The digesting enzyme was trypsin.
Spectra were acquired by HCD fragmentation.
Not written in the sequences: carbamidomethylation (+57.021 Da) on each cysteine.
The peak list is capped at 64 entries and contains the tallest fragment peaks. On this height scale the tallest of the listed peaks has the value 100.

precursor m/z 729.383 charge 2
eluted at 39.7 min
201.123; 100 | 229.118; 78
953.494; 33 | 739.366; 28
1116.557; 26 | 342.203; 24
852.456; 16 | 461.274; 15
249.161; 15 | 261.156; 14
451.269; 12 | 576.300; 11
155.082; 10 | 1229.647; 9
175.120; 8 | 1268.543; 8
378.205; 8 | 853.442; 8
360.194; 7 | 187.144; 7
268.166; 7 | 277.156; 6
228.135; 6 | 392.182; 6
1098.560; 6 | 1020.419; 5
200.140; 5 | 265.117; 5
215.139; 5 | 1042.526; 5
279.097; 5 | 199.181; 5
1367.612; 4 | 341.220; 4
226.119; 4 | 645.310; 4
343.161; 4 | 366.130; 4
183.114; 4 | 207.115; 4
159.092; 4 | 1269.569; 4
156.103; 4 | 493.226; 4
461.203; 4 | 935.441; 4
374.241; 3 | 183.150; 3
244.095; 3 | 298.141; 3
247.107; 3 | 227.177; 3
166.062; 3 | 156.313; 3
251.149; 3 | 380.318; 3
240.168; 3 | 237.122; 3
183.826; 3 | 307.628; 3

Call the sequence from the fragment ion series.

Given a precursor m/z of 729.383 and a charge of 2+, the neutral mass equals 1456.751 Da.

y ladder (C-terminus first), start = water + proton (19.018):
y2 261.156: +242.138 = a gap that fits E + L/I, or K + N (order open)
y3 374.241: +113.085 = L/I
y4 461.274: +87.033 = S
y5 576.300: +115.026 = D
y6 739.366: +163.066 = Y
y7 852.456: +113.090 = L/I
y8 953.494: +101.038 = T
y9 1116.557: +163.063 = Y
y10 1229.647: +113.090 = L/I
Step from the last y ion to MH+: 228.11 = a gap that fits D + L/I, or E + V, or M + P (order open)

Here is the b series, read from the N-terminus and starting from a proton (1.007):
b2 229.118: +228.111 = a gap that fits D + L/I, or E + V, or M + P (order open)
b3 342.203: +113.085 = L/I

Putting the steps together: {228.111}LYTLYDSL{242.138}. This is not a full sequence. Read L as L or I.

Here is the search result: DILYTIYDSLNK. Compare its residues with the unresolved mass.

228.111 Da is DI, whose residues add up to 228.111.
242.138 Da is NK, whose residues add up to 242.138.
Calculated mass 1456.745 Da; observed 1456.751 Da.

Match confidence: 0.99
Ions assigned: 201.123 -> a(2), 229.118 -> b(2), 953.494 -> y(8), 739.366 -> y(6), 1116.557 -> y(9), 342.203 -> b(3), 852.456 -> y(7), 461.274 -> y(4), 249.161 -> LY-CO internal, 261.156 -> y(2), 576.300 -> y(5), 1229.647 -> y(10), 378.205 -> LYT internal, 360.194 -> LYT-H2O internal, 187.144 -> TI-CO internal, 277.156 -> LY internal, 228.135 -> LN internal, 392.182 -> IYD internal, 1098.560 -> y(9)-H2O, 200.140 -> LN-CO internal, 265.117 -> YT internal, 215.139 -> TI internal, 279.097 -> YD internal, 199.181 -> IL-CO internal, 366.130 -> YDS internal, 374.241 -> y(3), 247.107 -> YT-H2O internal, 227.177 -> IL internal, 237.122 -> YT-CO internal
Another precursor seems to contribute: GPLLVQDVVFTDEMAHFDR [z=3] - 155.082 -> b(2), 175.120 -> y(1), 268.166 -> b(3), 645.310 -> y(5), 1020.419 -> y(8), 1268.543 -> y(10), 1367.612 -> y(11)